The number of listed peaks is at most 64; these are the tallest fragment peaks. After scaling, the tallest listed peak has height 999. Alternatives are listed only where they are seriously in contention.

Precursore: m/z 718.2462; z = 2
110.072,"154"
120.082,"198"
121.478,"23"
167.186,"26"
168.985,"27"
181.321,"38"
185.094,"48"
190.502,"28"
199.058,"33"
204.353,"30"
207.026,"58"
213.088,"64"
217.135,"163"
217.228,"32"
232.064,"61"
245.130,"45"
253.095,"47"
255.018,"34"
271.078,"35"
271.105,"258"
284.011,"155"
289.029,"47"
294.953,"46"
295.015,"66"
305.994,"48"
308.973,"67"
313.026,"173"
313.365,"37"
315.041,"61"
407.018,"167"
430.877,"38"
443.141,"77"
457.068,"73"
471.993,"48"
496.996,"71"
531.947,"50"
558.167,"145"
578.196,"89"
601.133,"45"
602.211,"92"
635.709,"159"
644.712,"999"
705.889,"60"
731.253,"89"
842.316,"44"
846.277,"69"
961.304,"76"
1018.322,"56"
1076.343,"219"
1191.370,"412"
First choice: FPDDDDESEDHD
Match confidence: 0.99
Modifications: none; Monoisotopic mass: 1434.4695 Da; Explained intensity: 64%; Bonds covered: 8 of 11; From protein: Osteomodulin (OMD, Q99983); Protein positions: 383-394; Taxon: Homo sapiens
Fragment annotation: 644.712 is y11^2+ | 1191.370 is y10 | 271.105 is y2 | 1076.343 is y9 | 120.082 is Imm-F | 217.135 is a2 | 635.709 is y11-18^2+ | 110.072 is Imm-H | 558.167 is PDDDD internal | 602.211 is y5 | 731.253 is y6 | 443.141 is PDDD internal | 961.304 is y8 | 846.277 is y7 | 213.088 is PD internal | 185.094 is PD-28 internal | 253.095 is y2-18 | 245.130 is b2

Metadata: The sample was sourced from Homo sapiens. Peptides were fragmented with HCD.